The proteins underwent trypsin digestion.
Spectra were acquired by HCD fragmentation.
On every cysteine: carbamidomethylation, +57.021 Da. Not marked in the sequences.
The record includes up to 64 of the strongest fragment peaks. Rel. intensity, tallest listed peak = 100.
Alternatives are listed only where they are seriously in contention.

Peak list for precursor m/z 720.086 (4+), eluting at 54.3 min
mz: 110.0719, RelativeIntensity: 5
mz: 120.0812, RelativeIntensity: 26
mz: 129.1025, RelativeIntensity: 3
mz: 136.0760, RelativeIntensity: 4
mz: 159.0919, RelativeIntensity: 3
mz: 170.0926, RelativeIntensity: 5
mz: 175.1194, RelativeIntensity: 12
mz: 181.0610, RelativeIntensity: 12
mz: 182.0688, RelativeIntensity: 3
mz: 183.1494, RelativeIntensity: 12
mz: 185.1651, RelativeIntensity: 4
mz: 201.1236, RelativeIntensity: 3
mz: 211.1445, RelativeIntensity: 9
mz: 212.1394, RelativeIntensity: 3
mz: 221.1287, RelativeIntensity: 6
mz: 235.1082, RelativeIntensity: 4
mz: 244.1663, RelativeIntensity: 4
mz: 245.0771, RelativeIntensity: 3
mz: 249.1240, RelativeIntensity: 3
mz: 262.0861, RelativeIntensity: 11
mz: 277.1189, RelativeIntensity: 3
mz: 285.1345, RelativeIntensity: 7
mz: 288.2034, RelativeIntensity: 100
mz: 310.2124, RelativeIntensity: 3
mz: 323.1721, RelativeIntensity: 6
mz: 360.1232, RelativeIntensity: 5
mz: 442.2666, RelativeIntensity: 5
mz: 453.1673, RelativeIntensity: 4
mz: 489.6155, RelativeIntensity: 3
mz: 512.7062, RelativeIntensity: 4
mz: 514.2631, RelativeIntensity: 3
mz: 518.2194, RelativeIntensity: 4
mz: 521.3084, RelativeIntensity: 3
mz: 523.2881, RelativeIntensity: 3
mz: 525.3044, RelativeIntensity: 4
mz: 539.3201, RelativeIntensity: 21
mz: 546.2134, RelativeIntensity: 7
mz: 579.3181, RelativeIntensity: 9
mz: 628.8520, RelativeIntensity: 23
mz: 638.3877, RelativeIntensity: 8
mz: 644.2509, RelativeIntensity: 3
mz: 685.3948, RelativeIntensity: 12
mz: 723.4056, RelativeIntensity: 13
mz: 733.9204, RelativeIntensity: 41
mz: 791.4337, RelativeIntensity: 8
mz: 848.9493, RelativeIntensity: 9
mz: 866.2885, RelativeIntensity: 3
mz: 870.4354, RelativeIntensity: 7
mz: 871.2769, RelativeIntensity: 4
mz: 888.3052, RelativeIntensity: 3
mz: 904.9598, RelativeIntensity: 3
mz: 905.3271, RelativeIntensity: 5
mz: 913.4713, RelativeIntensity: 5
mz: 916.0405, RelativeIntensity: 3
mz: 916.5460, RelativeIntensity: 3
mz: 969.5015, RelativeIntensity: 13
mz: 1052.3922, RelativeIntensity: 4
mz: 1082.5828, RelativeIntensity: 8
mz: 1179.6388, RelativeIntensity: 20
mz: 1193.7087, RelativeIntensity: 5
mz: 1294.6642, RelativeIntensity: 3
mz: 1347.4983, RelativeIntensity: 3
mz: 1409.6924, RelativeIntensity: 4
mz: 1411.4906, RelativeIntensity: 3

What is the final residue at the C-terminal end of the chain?
Arginine [R].

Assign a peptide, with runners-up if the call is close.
{"NM(ox)FHPM(ox)DFEDDPLVLNEIREDLR": "99%"}

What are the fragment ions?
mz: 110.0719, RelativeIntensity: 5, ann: imm H
mz: 120.0812, RelativeIntensity: 26, ann: imm F
mz: 129.1025, RelativeIntensity: 3, ann: unknown
mz: 136.0760, RelativeIntensity: 4, ann: unknown
mz: 159.0919, RelativeIntensity: 3, ann: unknown
mz: 170.0926, RelativeIntensity: 5, ann: unknown
mz: 175.1194, RelativeIntensity: 12, ann: y1
mz: 181.0610, RelativeIntensity: 12, ann: unknown
mz: 182.0688, RelativeIntensity: 3, ann: unknown
mz: 183.1494, RelativeIntensity: 12, ann: internal PL-CO
mz: 185.1651, RelativeIntensity: 4, ann: unknown
mz: 201.1236, RelativeIntensity: 3, ann: unknown
mz: 211.1445, RelativeIntensity: 9, ann: internal PL
mz: 212.1394, RelativeIntensity: 3, ann: unknown
mz: 221.1287, RelativeIntensity: 6, ann: unknown
mz: 235.1082, RelativeIntensity: 4, ann: unknown
mz: 244.1663, RelativeIntensity: 4, ann: unknown
mz: 245.0771, RelativeIntensity: 3, ann: internal ED
mz: 249.1240, RelativeIntensity: 3, ann: internal FE-CO
mz: 262.0861, RelativeIntensity: 11, ann: b2
mz: 277.1189, RelativeIntensity: 3, ann: internal FE
mz: 285.1345, RelativeIntensity: 7, ann: internal FH
mz: 288.2034, RelativeIntensity: 100, ann: y2
mz: 310.2124, RelativeIntensity: 3, ann: internal PLV
mz: 323.1721, RelativeIntensity: 6, ann: unknown
mz: 360.1232, RelativeIntensity: 5, ann: internal PM(ox)D
mz: 442.2666, RelativeIntensity: 5, ann: unknown
mz: 453.1673, RelativeIntensity: 4, ann: b7²⁺
mz: 489.6155, RelativeIntensity: 3, ann: y12³⁺
mz: 512.7062, RelativeIntensity: 4, ann: unknown
mz: 514.2631, RelativeIntensity: 3, ann: y4-H2O
mz: 518.2194, RelativeIntensity: 4, ann: a4
mz: 521.3084, RelativeIntensity: 3, ann: unknown
mz: 523.2881, RelativeIntensity: 3, ann: unknown
mz: 525.3044, RelativeIntensity: 4, ann: unknown
mz: 539.3201, RelativeIntensity: 21, ann: unknown
mz: 546.2134, RelativeIntensity: 7, ann: b4
mz: 579.3181, RelativeIntensity: 9, ann: y9²⁺
mz: 628.8520, RelativeIntensity: 23, ann: y10²⁺
mz: 638.3877, RelativeIntensity: 8, ann: unknown
mz: 644.2509, RelativeIntensity: 3, ann: unknown
mz: 685.3948, RelativeIntensity: 12, ann: y11²⁺
mz: 723.4056, RelativeIntensity: 13, ann: unknown
mz: 733.9204, RelativeIntensity: 41, ann: y12²⁺
mz: 791.4337, RelativeIntensity: 8, ann: y13²⁺
mz: 848.9493, RelativeIntensity: 9, ann: y14²⁺
mz: 866.2885, RelativeIntensity: 3, ann: unknown
mz: 870.4354, RelativeIntensity: 7, ann: unknown
mz: 871.2769, RelativeIntensity: 4, ann: unknown
mz: 888.3052, RelativeIntensity: 3, ann: b7-NH3
mz: 904.9598, RelativeIntensity: 3, ann: y15-NH3²⁺
mz: 905.3271, RelativeIntensity: 5, ann: b7
mz: 913.4713, RelativeIntensity: 5, ann: y15²⁺
mz: 916.0405, RelativeIntensity: 3, ann: unknown
mz: 916.5460, RelativeIntensity: 3, ann: unknown
mz: 969.5015, RelativeIntensity: 13, ann: unknown
mz: 1052.3922, RelativeIntensity: 4, ann: b8
mz: 1082.5828, RelativeIntensity: 8, ann: unknown
mz: 1179.6388, RelativeIntensity: 20, ann: unknown
mz: 1193.7087, RelativeIntensity: 5, ann: unknown
mz: 1294.6642, RelativeIntensity: 3, ann: unknown
mz: 1347.4983, RelativeIntensity: 3, ann: b11-CH4SO
mz: 1409.6924, RelativeIntensity: 4, ann: unknown
mz: 1411.4906, RelativeIntensity: 3, ann: b11

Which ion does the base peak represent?
m/z 288.2034 is due to y2, that is, the last 2 residues (LR), charge 1+.